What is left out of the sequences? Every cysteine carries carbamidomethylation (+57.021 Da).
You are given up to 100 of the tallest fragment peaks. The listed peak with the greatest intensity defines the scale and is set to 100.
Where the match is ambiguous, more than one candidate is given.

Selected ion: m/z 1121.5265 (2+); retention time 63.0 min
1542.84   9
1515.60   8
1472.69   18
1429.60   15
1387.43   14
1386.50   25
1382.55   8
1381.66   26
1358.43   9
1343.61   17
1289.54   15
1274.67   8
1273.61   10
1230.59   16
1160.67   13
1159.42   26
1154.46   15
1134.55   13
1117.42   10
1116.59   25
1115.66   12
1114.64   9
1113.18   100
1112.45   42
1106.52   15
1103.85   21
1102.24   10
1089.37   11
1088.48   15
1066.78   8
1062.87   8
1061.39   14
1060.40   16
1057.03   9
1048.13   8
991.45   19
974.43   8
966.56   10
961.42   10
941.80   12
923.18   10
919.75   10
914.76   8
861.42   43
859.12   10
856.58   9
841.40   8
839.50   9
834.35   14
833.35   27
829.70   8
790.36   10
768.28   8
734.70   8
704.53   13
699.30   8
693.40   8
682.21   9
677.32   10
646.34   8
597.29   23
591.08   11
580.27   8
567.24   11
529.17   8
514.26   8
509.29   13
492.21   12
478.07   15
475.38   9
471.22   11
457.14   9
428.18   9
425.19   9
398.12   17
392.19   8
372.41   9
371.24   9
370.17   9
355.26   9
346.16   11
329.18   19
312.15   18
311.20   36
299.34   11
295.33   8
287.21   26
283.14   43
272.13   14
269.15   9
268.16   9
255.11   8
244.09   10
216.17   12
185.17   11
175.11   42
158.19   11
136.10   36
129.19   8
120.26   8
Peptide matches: {"FYSQAIELNPSNAIYYGNR with a sodium ion in place of a proton (+21.982 Da) (unlocalised)": "90%"}
Species: Homo sapiens
Peak labels: 136.10 (imm. Y) | 175.11 (y1) | 272.13 (y2-NH3) | 283.14 (a2) | 311.20 (b2) | 329.18 (y3-NH3) | 346.16 (y3) | 370.17 (a3) | 398.12 (b3) | 492.21 (y4-NH3) | 509.29 (y4 or b4-NH3) | 580.27 (b5-NH3) | 597.29 (b5) | 693.40 (b6-NH3) | 768.28 (y6-NH3) | 833.35 (a7) | 859.12 (y15 2+) | 861.42 (b7) | 923.18 (y16 2+) | 966.56 (y17 2+) | 974.43 (b8) | 1048.13 (y18 2+) | 1088.48 (b9) | 1089.37 (b9 13C) | 1112.45 (precursor-H2O 2+) | 1154.46 (y10) | 1381.66 (y12) | 1382.55 (y12 13C) | 1386.50 (b12) | 1387.43 (b12 13C)

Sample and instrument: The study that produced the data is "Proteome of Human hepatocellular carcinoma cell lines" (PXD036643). Sample from Homo sapiens. Sample conditions: run type: fraction series; strain: HCCLM3; material: cultured cells; health: hepatocellular carcinoma; medium: DMEM with 10% fetal bovine serum; extract: whole-cell lysate tryptic peptides, high-pH reversed-phase fractionated; fraction: 6. Protein digestion was performed with trypsin. Recorded with HCD fragmentation (instrument: Q Exactive HF). Fragments were measured at unit resolution, so match them within 0.5 m/z.